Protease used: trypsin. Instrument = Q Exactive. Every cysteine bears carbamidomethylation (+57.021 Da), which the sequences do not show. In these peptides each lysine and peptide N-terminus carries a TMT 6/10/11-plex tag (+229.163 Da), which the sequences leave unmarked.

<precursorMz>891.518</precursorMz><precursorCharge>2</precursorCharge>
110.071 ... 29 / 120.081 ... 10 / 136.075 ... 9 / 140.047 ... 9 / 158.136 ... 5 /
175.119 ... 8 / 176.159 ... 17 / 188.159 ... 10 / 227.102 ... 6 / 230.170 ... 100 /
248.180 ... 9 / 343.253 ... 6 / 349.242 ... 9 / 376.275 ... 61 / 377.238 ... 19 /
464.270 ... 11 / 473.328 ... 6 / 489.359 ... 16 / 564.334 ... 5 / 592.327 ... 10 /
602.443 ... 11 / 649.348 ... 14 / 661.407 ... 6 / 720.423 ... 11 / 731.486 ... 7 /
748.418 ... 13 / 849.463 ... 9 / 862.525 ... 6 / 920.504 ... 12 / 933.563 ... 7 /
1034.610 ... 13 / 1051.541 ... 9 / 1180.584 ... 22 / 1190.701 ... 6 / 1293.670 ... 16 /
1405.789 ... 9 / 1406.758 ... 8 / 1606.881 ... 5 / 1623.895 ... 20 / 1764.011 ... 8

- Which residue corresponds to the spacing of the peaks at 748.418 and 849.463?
  Gap: 101.045 | Match: threonine (T) | Residue mass: 101.048

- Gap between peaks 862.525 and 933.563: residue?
  A gap of 71.038 fits alanine (A), residue mass 71.037.

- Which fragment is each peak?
  y1 (376.275); y2 (489.359); y3 (602.443); y4 (731.486); y5 (862.525); y6 (933.563); y7 (1034.610); y9 (1190.701); y11 (1405.789); b1 (377.238); b2 (464.270); b3 (592.327); b4 (649.348); b5 (748.418); b6 (849.463); b7 (920.504); b8 (1051.541); b9 (1180.584); b10 (1293.670); b11 (1406.758); a1 (349.242); a3 (564.334); a5 (720.423); Imm-F (120.081); cleaved tag (230.170)

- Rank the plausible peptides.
  #1 FSQGVTAMELIK - 99%